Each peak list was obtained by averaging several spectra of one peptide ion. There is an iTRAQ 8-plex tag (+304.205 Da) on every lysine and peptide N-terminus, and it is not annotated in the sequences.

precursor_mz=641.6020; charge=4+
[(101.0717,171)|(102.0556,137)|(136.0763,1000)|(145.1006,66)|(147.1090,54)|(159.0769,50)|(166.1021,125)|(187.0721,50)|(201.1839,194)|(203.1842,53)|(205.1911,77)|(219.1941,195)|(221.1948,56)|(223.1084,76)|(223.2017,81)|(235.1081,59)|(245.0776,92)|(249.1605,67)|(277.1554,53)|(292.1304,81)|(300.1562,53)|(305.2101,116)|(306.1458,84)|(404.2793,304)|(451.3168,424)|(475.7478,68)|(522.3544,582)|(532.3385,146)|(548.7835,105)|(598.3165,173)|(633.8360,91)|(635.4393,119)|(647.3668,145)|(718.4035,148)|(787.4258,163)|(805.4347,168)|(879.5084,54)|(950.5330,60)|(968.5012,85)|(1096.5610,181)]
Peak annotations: 136.08 [Imm-Y] | 522.35 [y2] | 451.32 [y1] | 404.28 [b1] | 1096.56 [b7] | 101.07 [Imm-Q] | 805.43 [b5] | 787.43 [b5-H2O] | 718.40 [b4] | 532.34 [b2] | 647.37 [b3] | 102.06 [Imm-E] | 635.44 [y3] | 305.21 [intact tag] | 245.08 [int(DE)] | 968.50 [b6] | 306.15 [int(AAY)] | 292.13 [int(YQ)] | 249.16 [int(YL-CO)] | 235.11 [int(AY)] | 879.51 [y5] | 300.16 [int(LAD)] | 277.16 [int(YL)] | 187.07 [int(N(+0.98)A)] | 159.08 [int(AS)]
Peptide call: VQN(+0.98)ASYQVAAYLADEIAK
Reliability: 0.99
Could also be: none
Mods: deamidation on N3
Formula: C101[13C]14H183N27[15N]2O36
Bond coverage: 11 of 17
Stretches of unproven order: V8-A13, D14-E15

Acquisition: The material is from Escherichia coli. Tandem mass spectra were obtained by HCD.